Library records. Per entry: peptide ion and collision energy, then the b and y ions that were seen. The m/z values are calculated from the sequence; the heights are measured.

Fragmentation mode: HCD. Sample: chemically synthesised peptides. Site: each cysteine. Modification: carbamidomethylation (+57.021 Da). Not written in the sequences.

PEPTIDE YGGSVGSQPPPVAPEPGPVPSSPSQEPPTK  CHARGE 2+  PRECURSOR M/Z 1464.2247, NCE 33
442.266: 100 (y4)
883.452: 31 (y8)
1048.039: 31 (y21++)
1096.565: 78 (y22++)
1154.569: 52 (y11)
1504.764: 43 (y15)
1730.859: 30 (y17)

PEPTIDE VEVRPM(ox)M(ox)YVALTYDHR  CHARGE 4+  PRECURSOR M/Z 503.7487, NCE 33
156.593: 2 (y2++)
175.119: 23 (y1)
214.106: 1 (y3++)
229.118: 22 (b2)
231.110: 1 (y5+++)
295.638: 7 (y4++)
312.178: 100 (y2)
328.187: 2 (b3)
346.162: 9 (y5++)
364.692: 4 (b6++)
402.704: 6 (y6++)
427.205: 13 (y3)
438.209: 12 (b7++)
484.288: 3 (b4)
519.741: 13 (b8++)
569.275: 4 (b9++)
590.268: 28 (y4)
595.292: 1 (y14+++)
604.794: 2 (b10++)
613.292: 1 (b15+++)
691.316: 58 (y5)
728.376: 3 (b6)
804.400: 29 (y6)
875.437: 57 (y7)
919.434: 1 (b15++)
974.505: 9 (y8)
1038.475: 9 (b8)
1137.543: 3 (b9)
1137.569: 3 (y9)
1208.580: 3 (b10)

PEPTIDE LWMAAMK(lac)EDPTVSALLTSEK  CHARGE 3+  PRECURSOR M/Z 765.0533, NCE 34
147.113: 31 (y1)
276.155: 6 (y2)
300.171: 91 (b2)
363.187: 30 (y3)
431.211: 17 (b3)
464.235: 40 (y4)
573.285: 12 (b5)
577.319: 37 (y5)
690.403: 24 (y6)
704.326: 17 (b6)
761.440: 23 (y7)
848.472: 100 (y8)
947.541: 30 (y9)
1033.484: 12 (b8)
1048.589: 18 (y10)
1145.641: 46 (y11)
1260.668: 16 (y12)